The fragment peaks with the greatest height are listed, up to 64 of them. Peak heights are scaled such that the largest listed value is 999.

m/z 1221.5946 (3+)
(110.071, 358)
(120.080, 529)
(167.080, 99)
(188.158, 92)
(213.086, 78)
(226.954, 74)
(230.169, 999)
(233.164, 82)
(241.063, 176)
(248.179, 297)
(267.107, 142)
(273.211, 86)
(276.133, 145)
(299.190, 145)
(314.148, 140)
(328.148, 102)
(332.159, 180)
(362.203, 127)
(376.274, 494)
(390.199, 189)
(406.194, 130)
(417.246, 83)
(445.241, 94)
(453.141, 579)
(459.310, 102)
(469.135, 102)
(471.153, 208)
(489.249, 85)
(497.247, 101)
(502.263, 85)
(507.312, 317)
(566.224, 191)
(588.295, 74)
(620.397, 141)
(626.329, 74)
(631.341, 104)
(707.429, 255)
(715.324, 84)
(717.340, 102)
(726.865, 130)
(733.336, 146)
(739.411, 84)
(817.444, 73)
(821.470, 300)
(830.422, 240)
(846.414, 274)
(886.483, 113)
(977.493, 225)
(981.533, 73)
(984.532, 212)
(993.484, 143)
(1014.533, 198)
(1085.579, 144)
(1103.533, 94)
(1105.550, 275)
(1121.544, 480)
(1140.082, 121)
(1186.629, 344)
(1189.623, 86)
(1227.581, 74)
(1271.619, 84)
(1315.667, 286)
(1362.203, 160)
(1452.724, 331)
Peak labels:
y1 +K[TMT6plex]	376.274
y2 +M	507.312
y3 +I	620.397
y4 +S	707.429
y5 +N	821.470
y6 +Y	984.532
y7 +T	1085.579
y8 +T	1186.629
y9 +E	1315.667
y10 +H	1452.724
y10++	726.865
b1 +[TMT6plex]-C[Carbamidomethyl]	390.199
b4 +PET	717.340
b5 +L	830.422
b6 +F	977.493
b7 +Q	1105.550
b9-H2O	1271.619
a1	362.203
a3	588.295
int(HE)	267.107
int(FQ)	276.133
int(PSF-H2O)	314.148
int(PET)	328.148
int(PSF)	332.159
int(PSFI)	445.241
int(PSFIG)	502.263
Imm-H	110.071
Imm-F	120.080
tag ion	230.169
ID: [TMT6plex]-C[Carbamidomethyl]PETLFQPSFIGM[Oxidation]ESAGIHETTYNSIMK[TMT6plex]
Posterior probability: 0.85
Alternatives: [TMT6plex]-C[Carbamidomethyl]P[Oxidation]ETLFQPSFIGMESAGIHETTYNSIMK[TMT6plex] (0.15)
Modifications: a TMT 6/10/11-plex tag on the N-terminus, carbamidomethylation on C1, oxidation on M13 and a TMT 6/10/11-plex tag on K28
Calculated monoisotopic mass: 3661.7872 Da
Mass error: -6.9 ppm
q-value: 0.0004
Observed mass: 3661.762 Da

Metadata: Digestion of the proteins employed trypsin. Acquired with HCD fragmentation.